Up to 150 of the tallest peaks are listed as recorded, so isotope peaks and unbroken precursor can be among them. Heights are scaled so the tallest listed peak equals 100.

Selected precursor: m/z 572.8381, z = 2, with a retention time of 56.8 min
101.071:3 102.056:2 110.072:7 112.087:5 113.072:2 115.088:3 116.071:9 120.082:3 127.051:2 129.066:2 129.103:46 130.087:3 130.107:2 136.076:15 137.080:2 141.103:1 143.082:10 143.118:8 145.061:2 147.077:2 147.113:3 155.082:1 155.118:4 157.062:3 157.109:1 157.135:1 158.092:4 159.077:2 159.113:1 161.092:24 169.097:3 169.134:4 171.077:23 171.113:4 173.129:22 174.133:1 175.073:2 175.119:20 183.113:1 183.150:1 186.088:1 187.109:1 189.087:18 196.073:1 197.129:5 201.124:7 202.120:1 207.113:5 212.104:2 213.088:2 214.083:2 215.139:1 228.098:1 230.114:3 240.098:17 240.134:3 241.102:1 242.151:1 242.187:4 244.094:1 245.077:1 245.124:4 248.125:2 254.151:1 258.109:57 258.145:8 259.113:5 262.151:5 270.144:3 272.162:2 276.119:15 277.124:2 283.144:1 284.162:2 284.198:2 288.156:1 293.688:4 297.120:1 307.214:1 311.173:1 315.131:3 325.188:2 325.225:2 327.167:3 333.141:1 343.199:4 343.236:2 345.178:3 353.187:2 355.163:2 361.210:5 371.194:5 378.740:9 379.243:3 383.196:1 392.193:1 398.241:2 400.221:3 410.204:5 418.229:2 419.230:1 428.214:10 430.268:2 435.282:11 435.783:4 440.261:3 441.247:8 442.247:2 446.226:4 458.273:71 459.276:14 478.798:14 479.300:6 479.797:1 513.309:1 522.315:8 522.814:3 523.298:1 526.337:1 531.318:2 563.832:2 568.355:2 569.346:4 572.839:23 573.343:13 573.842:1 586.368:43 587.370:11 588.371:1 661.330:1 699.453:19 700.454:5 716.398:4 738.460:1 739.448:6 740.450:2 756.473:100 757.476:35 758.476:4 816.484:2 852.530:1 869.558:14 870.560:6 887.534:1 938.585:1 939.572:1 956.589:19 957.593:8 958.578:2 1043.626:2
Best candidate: TSSIGIKPVSR [99%]
Error: +0.4 ppm | Matched intensity: 77% | Species: Bordetella bronchiseptica
Annotated peaks: 175.119 y1, 262.151 y2, 458.273 y4, 586.368 y5, 293.688 y5^2+, 699.453 y6, 756.473 y7, 378.740 y7^2+, 869.558 y8, 435.282 y8^2+, 956.589 y9, 478.798 y9^2+, 1043.626 y10, 522.315 y10^2+, 189.087 b2, 276.119 b3, 446.226 b5, 157.109 y1-18, 158.092 y1-17, 245.124 y2-17, 440.261 y4-18, 441.247 y4-17, 568.355 y5-18, 569.346 y5-17, 738.460 y7-18, 739.448 y7-17, 852.530 y8-17, 938.585 y9-18, 939.572 y9-17, 513.309 y10-18^2+, 171.077 b2-18, 258.109 b3-18, 371.194 b4-18, 428.214 b5-18, 161.092 a2, 248.125 a3, 418.229 a5, 563.832 parent-18^2+, 572.839 parent^2+, 143.118 int. IG-28, 147.077 int. SS-28, 157.062 int. SS-18, 159.113 int. VS-28, 169.097 int. VS-18, 169.134 int. PV-28, 171.113 int. IG, 173.129 int. SI-28, 175.073 int. SS, 183.113 int. SI-18, 187.109 int. VS, 197.129 int. PV, 201.124 int. SI, 240.134 int. SIG-18, 242.187 int. IK, 258.145 int. SIG, 270.144 int. SSI-18, 284.162 int. PVS, 284.198 int. IGI, 288.156 int. SSI, 325.225 int. KPV, 345.178 int. SSIG, 112.087 R-17 immonium, 174.133 int. SI-28 M+1, 259.113 b3-18 M+1, 277.124 b3 M+1, 379.243 y7^2+ M+1, 435.783 y8^2+ M+1, 442.247 y4-17 M+1, 459.276 y4 M+1, 479.300 y9^2+ M+1, 479.797 y9^2+ M+2, 522.814 y10^2+ M+1, 573.343 parent^2+ M+1, 573.842 parent^2+ M+2, 587.370 y5 M+1, 588.371 y5 M+2, 700.454 y6 M+1, 740.450 y7-17 M+1, 757.476 y7 M+1, 758.476 y7 M+2, 870.560 y8 M+1, 957.593 y9 M+1

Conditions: Biological source: Bordetella bronchiseptica. Recorded for this sample: material: cells; medium: Stainer-Scholte medium. Digestion: trypsin. The instrument in this experiment was Q Exactive.